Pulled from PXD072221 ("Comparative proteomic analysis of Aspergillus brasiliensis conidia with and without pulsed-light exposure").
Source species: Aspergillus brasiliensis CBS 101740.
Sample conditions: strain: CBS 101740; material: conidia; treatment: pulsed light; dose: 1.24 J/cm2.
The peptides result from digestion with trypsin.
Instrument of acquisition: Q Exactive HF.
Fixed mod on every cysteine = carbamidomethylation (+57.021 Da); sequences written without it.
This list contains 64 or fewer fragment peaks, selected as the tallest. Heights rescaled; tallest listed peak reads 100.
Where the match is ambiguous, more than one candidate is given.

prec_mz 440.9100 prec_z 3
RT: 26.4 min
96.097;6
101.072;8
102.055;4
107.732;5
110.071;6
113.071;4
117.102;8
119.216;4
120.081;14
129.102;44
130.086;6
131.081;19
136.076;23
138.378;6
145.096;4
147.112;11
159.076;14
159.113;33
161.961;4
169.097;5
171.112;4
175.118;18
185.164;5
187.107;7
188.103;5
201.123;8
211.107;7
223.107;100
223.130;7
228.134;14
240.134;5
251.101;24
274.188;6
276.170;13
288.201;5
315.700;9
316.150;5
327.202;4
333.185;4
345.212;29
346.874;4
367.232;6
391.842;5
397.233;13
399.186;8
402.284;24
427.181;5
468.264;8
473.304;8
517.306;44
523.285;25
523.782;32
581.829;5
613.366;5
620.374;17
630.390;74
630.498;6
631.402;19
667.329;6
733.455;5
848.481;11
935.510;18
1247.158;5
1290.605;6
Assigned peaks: 101.072 = imm(Q) | 120.081 = imm(F) | 129.102 = y1-H2O | 130.086 = y1-NH3 | 131.081 = a2 | 147.112 = y1 | 159.076 = b2 | 240.134 = b3-H2O | 316.150 = internal SDI | 327.202 = y3-H2O | 345.212 = y3 | 367.232 = y6 2+ | 468.264 = y8 2+ | 473.304 = y4 | 523.285 = y9-H2O 2+ | 523.782 = y9-NH3 2+ | 581.829 = y10 2+ | 620.374 = y5 | 733.455 = y6 | 848.481 = y7 | 935.510 = y8
Call: ASVQSDIFKPTK - 0.99
Modifications: none; Calculated monoisotopic mass: 1319.7085 Da; Cleavages seen: 8 of 11; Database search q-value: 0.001; From protein: Isocitrate dehydrogenase [NAD] subunit 1, mitochondrial (ASPBRDRAFT_129332, A0A1L9UGJ5); Residues: 33-44; Precursor neutral mass: 1319.708 Da; Residues whose order the peaks leave open: A1-S2, V3-Q4, P10-T11